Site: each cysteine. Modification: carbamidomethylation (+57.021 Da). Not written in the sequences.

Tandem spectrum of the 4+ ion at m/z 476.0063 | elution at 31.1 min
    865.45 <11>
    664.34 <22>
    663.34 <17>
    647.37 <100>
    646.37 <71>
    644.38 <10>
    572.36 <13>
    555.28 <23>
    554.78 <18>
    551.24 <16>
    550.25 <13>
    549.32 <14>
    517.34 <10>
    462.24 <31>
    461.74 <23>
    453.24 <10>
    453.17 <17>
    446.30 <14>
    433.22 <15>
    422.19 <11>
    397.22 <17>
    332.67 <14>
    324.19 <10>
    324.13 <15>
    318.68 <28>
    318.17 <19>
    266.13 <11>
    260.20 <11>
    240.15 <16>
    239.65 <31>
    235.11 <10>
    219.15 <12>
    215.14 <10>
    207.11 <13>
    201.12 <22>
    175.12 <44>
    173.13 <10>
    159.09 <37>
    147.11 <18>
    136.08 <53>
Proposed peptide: HKIIEEDIENYASVIK
ID confidence: highly likely
Modifications: none; Formula: C85H137N21O28; Calculated mass: 1899.9942 Da; Precursor error: +1.0 ppm; Matched intensity: 21%; Bond coverage: 6 of 15; Measured neutral mass: 1899.996 Da; Order not shown by the fragments: H1-D7, E9-Y11, S13-V14
Peak labels: 147.11 y1+ +K; 260.20 y2+ +I; 446.30 y4+ +SV; 517.34 y5+ +A; 462.24 y8++ +ENY; 865.45 b7+; 433.22 b7++; 215.14 y4-NH3++; 453.24 y8-H2O++; 136.08 imm Y
Likely interfering peptide: FHHQLLPNFLR (3+, m/z 474.60): 175.12 y1+; 422.19 b3+; 549.32 y4+; 550.25 b4+; 646.37 y5+; 663.34 b5+

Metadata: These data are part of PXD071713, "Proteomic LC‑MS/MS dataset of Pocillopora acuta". The sample was obtained from Pocillopora acuta. Sample details: material: whole larvae (pool of 10); time: planula larva. Protease used: trypsin. Instrument: Q Exactive HF; fragmentation: HCD.